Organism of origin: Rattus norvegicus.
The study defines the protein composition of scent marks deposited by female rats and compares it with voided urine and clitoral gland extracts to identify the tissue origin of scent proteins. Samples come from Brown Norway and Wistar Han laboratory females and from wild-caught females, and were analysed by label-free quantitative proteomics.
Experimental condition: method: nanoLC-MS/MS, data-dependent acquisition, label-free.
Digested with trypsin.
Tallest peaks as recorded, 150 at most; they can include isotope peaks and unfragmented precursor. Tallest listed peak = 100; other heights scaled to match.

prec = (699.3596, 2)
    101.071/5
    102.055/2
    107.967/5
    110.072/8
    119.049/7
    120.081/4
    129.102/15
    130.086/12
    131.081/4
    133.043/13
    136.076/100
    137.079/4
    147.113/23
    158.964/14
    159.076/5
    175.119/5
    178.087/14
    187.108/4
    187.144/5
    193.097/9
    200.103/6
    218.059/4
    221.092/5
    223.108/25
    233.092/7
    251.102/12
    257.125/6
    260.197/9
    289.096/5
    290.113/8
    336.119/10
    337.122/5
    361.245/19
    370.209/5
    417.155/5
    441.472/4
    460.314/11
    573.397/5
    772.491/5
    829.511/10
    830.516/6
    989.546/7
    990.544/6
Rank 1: YSGTC(+57.02)GAQLVTLK
Assignment confidence: very high, 99%
Modified residues: carbamidomethylation on C5 | Monoisotopic mass: 1396.7021 Da | Mass error: +1.9 ppm | Share of listed intensity explained: 77% | Bonds covered: 9 of 12 | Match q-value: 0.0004 | Protein: Lysosome-associated membrane glycoprotein 1 (Lamp1, P14562) | Residues: 256-268 | Neutral mass: 1396.705 Da | Order not shown by the fragments: Y1-S2, G3-T4, A7-Q8
Fragment annotation: 147.113 y(1), 260.197 y(2), 361.245 y(3), 460.314 y(4), 573.397 y(5), 772.491 y(7), 829.511 y(8), 989.546 y(9), 251.102 b(2), 129.102 y(1)-H2O, 130.086 y(1)-NH3, 233.092 b(2)-H2O, 290.113 b(3)-H2O, 223.108 a(2), 131.081 int GT-CO, 159.076 int GT, 200.103 int AQ, 218.059 int C(+57.02)G, 257.125 int GAQ, 289.096 int C(+57.02)GA, 370.209 int GAQL, 417.155 int C(+57.02)GAQ, 101.071 Imm-Q, 133.043 Imm-C(cam), 136.076 Imm-Y, 137.079 Imm-Y isotope, 830.516 y(8) isotope, 990.544 y(9) isotope